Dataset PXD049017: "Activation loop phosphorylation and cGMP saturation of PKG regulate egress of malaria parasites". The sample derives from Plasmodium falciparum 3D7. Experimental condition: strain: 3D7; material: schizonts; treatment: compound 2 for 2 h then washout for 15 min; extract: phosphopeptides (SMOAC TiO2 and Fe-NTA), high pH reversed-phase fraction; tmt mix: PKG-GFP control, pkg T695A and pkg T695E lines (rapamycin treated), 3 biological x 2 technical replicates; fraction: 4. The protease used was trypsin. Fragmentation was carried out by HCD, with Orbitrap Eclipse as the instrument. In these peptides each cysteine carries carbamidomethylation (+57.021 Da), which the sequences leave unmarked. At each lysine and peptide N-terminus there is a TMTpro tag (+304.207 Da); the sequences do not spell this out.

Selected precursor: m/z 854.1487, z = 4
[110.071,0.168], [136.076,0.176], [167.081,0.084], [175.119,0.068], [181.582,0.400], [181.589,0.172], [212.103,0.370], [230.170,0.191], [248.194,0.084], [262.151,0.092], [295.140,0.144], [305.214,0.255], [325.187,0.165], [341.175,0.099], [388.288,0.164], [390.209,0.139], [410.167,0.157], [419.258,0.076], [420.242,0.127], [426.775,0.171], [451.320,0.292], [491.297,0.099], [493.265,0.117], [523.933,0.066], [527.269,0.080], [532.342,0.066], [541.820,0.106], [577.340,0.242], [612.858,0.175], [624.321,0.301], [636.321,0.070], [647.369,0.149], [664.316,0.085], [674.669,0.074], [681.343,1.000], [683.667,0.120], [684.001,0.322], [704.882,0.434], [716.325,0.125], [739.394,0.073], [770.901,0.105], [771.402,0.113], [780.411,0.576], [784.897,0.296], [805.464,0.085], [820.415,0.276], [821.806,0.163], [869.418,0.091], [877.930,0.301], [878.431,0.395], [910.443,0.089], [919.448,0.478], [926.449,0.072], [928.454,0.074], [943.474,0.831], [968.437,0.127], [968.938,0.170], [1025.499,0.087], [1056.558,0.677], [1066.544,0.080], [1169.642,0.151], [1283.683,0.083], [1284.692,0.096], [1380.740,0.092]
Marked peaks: 175.119: y1 +R, 262.151: y2 +S, 390.209: y3 +Q, 527.269: y4 +H, 624.321: y5 +P, 681.343: y6 +G, 341.175: y6²⁺, 780.411: y7 +V, 943.474: y8 +Y, 1056.558: y9 +L, 1169.642: y10 +I, 1283.683: y11 +N, 1380.740: y12 +P, 426.775: b2²⁺ +KD, 491.297: b3²⁺ +E, 541.820: b4²⁺ +T, 577.340: b5²⁺ +A, 612.858: b6²⁺ +A, 664.316: y6-NH3, 926.449: y8-NH3, 647.369: b7-H3PO4²⁺, 704.882: b8-H3PO4²⁺, 784.897: b9-H3PO4²⁺, 820.415: b10-H3PO4²⁺, 877.930: b11-H3PO4²⁺, 968.437: b12-H3PO4²⁺, 212.103: internal PN, 325.187: internal PNI, 110.071: Imm-H, 136.076: Imm-Y, 305.214: tag ion, 878.431: b11-H3PO4²⁺ isotope, 968.938: b12-H3PO4²⁺ isotope, 1284.692: y11 isotope
Interpretation: KDETAAS(ph)DCADT(ph)PNILYVGPHQSR (confident, 99%)
PTMs: phosphorylation on S7 and phosphorylation on T12
Elemental formula: C126[13C]14H225N35[15N]4O53P2S
Theoretical neutral mass: 3412.5657 Da
Matched intensity: 67%
Bonds covered: 17 of 23
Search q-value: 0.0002
Stretches of unproven order: K1-D2, S7-T12